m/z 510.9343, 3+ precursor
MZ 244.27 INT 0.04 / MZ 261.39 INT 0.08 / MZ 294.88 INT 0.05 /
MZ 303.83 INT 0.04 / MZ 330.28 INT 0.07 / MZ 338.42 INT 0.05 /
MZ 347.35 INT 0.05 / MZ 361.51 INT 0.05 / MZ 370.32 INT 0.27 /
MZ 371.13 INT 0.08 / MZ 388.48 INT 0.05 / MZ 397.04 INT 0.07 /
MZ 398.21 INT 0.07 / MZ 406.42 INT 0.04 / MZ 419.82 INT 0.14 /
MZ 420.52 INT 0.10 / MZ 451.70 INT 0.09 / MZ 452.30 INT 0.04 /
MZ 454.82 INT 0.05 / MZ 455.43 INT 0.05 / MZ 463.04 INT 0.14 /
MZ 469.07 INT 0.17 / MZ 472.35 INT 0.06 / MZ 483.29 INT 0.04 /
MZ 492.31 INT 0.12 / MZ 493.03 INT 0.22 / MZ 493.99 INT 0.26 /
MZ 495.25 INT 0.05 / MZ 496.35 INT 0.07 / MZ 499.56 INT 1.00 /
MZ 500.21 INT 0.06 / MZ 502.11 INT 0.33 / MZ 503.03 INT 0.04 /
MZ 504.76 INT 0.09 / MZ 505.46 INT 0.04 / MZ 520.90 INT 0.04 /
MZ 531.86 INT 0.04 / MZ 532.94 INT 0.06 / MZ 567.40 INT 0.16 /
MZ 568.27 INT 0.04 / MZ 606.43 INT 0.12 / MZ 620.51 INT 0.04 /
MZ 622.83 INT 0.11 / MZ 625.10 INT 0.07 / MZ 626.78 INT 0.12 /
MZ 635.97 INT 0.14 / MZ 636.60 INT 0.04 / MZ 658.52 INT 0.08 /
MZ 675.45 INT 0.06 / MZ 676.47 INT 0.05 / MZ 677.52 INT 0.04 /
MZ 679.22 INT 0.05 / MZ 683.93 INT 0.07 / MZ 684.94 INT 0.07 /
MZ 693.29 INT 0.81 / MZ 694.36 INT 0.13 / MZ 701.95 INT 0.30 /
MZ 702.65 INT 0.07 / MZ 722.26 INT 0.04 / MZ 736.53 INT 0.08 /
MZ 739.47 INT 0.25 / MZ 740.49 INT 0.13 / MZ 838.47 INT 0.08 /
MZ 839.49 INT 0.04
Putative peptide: RPISGNNVSHAHNK (confident)
Chemical formula: C63H103N25O20; Theoretical neutral mass: 1529.7811 Da; Bond coverage: 6 of 13; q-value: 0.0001; Measured neutral mass: 1529.781 Da; Order taken from the database: R1-N7, N13-K14
Ions assigned: 693.29 y6, 370.32 b7^2+, 739.47 b7, 469.07 y4, 567.40 b11^2+, 419.82 b8^2+, 635.97 b12^2+, 694.36 y6 13C, 740.49 b7 13C, 606.43 y5, 261.39 y2, 838.47 b8, 398.21 y3, 531.86 b10^2+, 839.49 b8 13C

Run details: Species in the dataset: Bathymodiolus thermophilus and Bathymodiolus azoricus. Experimental condition: material: gill tissue. The digestion used trypsin. MS2 resolution: low (0.5 m/z tolerance).